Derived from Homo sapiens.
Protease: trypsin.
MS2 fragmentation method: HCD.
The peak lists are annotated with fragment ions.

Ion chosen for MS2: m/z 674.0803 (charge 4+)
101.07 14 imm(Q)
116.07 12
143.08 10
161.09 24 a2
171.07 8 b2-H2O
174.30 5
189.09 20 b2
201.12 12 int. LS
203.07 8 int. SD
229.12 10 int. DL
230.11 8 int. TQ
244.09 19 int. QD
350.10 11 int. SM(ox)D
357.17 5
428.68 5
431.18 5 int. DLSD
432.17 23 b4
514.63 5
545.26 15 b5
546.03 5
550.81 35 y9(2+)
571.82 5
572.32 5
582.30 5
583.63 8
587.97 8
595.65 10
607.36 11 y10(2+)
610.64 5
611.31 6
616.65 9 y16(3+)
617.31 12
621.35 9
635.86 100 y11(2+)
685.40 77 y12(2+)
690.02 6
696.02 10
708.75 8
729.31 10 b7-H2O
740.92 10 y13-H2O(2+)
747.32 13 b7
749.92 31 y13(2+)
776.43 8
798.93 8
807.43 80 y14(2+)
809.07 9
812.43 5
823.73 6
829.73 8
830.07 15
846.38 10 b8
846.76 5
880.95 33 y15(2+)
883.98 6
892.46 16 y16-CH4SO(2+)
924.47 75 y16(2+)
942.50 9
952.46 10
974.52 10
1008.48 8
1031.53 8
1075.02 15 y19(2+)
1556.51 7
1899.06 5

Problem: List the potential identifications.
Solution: STQDLSDVSM(ox)DEVGIPLRNTERSK, firm

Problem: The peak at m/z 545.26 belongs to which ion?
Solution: m/z 545.26 represents b5, namely the first 5 residues (STQDL), charge 1+.